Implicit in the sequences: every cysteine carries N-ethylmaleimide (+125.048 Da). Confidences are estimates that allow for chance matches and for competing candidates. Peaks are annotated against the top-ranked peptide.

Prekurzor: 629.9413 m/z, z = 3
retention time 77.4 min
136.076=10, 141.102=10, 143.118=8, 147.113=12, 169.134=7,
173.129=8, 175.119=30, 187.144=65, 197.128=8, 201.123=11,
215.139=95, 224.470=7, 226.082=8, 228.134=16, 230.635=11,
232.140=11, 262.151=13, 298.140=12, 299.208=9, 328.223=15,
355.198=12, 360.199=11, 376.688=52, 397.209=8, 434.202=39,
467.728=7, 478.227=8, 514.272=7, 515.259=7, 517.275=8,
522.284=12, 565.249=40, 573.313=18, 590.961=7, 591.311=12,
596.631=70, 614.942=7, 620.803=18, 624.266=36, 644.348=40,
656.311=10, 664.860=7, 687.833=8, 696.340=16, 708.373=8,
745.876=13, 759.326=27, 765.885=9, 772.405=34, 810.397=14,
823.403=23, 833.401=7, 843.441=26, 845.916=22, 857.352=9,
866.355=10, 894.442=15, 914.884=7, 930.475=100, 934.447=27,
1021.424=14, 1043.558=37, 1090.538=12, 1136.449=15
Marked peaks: 136.076 imm(Y), 175.119 y1, 230.635 y3²⁺, 376.688 y5²⁺, 434.202 y6²⁺, 515.259 b5, 565.249 y8²⁺, 624.266 precursor-NH3³⁺, 759.326 b7, 857.352 b14²⁺, 866.355 y14²⁺, 1021.424 b9, 1136.449 b10
Candidate sequences:
1. RSAAEEDFDDYERER [99%]
Mods: none | Formula: C77H114N24O32 | Precursor error: -0.5 ppm | Share of listed intensity explained: 24% | Backbone bonds with an ion: 7 of 14 | Protein match: Secretory 16, isoform I (Sec16, X2JEM2) | Order not fixed by the main ion series: S2-E5, E6-D7, F8-D9, Y11-E12, R13-E14
Apparently also in the isolation window: TLISAQANVQGR [z=2] - 215.139 b2, 232.140 y2, 328.223 b3, 360.199 y3, 573.313 y5, 644.348 y6, 772.405 y7, 843.441 y8, 930.475 y9, 1043.558 y10

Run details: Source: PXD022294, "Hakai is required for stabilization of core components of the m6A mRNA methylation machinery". The analysed material came from Drosophila melanogaster. The sample: strain: S2R+; material: cells; genotype: control knockdown (lacZ dsRNA). Proteins were subjected to digestion with trypsin. How were the spectra acquired? On Q Exactive Plus, using HCD.